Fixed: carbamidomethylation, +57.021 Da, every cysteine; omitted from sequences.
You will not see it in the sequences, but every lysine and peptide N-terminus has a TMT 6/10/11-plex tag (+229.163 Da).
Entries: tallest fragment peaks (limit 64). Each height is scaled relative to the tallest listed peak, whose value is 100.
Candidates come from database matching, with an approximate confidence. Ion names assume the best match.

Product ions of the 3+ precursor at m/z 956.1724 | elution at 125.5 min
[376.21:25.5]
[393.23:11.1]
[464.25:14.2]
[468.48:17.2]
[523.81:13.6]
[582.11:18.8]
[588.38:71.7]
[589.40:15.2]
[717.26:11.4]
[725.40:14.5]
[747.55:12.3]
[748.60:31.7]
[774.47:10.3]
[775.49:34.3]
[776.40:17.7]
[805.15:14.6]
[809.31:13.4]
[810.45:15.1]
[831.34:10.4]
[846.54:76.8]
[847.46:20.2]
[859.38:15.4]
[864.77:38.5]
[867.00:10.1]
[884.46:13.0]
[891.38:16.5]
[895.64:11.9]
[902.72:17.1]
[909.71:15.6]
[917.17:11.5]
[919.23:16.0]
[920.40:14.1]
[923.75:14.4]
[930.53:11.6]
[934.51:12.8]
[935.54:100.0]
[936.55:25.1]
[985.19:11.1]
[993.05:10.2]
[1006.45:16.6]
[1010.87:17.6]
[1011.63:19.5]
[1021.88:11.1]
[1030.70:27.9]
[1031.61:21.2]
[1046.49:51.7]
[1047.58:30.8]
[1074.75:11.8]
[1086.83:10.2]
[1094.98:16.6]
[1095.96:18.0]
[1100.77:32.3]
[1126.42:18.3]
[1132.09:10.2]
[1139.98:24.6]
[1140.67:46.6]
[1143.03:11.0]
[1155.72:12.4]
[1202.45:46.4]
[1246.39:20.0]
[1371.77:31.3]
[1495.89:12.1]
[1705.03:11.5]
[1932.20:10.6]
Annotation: y_1 (376.21), b_1 (393.23), b_2 (464.25), y_6++ (468.48), y_8++ (582.11), y_3 (588.38), y_3 M+1 (589.40), y_4 (725.40), y_11++ (748.60), b_5 (775.49), b_5 M+1 (776.40), b_6 (846.54), b_6 M+1 (847.46), b_15++ (902.72), y_14++ (919.23), y_6 (935.54), y_6 M+1 (936.55), y_16++ (1010.87), b_8 (1030.70), b_8 M+1 (1031.61), y_17++ (1046.49), b_19++ (1139.98), y_20++ (1202.45), b_21++ (1246.39), b_11 (1371.77), y_11 (1495.89)
Top candidate: YAPTIAPSPEDGFEVQPLHPDK (confident, 99%)
Modifications: only the fixed ones; Formula: C126[13C]8H202N28[15N]2O39; Matched intensity: 57%; Backbone bonds with an ion: 12 of 21; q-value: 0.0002; Species: Homo sapiens; Measured neutral mass: 2865.495 Da; Order not shown by the fragments: P3-I5, P7-S8, P9-D11, G12-E14, P17-L18, P20-D21

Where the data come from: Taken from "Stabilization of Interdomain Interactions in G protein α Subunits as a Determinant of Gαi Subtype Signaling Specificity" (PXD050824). Sample from Homo sapiens. Digestion: trypsin. Mass spectrometer: Orbitrap Fusion. Fragmentation method: CID. Expect fragment mass errors of up to 0.5 m/z.